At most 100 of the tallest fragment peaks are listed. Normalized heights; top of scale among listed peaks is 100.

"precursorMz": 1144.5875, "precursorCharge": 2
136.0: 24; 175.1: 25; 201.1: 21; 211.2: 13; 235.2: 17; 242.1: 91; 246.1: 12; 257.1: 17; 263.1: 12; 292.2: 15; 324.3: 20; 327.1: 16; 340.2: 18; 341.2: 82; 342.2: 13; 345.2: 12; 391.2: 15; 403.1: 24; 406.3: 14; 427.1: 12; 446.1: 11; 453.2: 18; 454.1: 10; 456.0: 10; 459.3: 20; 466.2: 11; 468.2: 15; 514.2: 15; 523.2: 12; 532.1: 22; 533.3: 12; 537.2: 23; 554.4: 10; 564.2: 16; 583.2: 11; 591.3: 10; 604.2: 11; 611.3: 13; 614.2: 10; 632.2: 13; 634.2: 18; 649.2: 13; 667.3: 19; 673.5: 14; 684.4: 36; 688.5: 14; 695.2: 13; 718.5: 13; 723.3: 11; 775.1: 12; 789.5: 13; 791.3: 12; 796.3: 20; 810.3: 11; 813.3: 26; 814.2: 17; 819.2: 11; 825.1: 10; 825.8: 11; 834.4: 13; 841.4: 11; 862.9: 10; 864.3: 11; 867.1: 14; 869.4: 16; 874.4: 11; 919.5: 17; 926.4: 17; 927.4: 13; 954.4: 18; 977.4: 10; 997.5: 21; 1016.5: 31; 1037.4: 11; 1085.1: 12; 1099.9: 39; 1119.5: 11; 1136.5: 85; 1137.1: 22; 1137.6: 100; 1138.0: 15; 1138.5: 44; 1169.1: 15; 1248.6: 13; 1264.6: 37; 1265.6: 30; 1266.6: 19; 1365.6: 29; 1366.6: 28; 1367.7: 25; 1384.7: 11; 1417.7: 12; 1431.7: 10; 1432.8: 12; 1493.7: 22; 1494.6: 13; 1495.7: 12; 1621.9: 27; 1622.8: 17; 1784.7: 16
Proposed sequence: LQVYYQQTQPLIEFYQAR 99%
PTMs: none; Theoretical neutral mass: 2287.1637 Da; Mass error: -1.4 ppm; Explained intensity: 38%; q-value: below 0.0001; Source protein: Adenylate kinase (adk, Q110C6); Organism: Trichodesmium erythraeum; Precursor neutral mass: 2287.160 Da; Residues whose order the peaks leave open: L1-Q2, P10-L11, Y15-Q16
Fragment matches: 242.1 = b2, 1136.5 = y9, 341.2 = b3, 1264.6 = y10, 684.4 = y5, 1265.6 = y10 iso1, 1365.6 = y11, 1366.6 = y11 iso1, 1621.9 = y13, 813.3 = y6, 175.1 = y1, 136.0 = immonium Y, 537.2 = y4, 1493.7 = y12, 796.3 = y6-NH3, 667.3 = b5, 814.2 = y6 iso1, 926.4 = y7, 1622.8 = y13 iso1, 1784.7 = y14, 649.2 = b5-H2O, 927.4 = y7 iso1, 1494.6 = y12 iso1, 246.1 = y2, 1119.5 = y9-NH3

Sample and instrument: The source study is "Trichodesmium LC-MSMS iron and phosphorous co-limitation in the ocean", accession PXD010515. The origin of the sample is Trichodesmium erythraeum IMS101. Conditions of this sample: strain: IMS101. Enzymatic digestion was performed using trypsin. The mass spectrometer was Orbitrap Fusion. Fragments were measured at unit resolution, so match them within 0.5 m/z.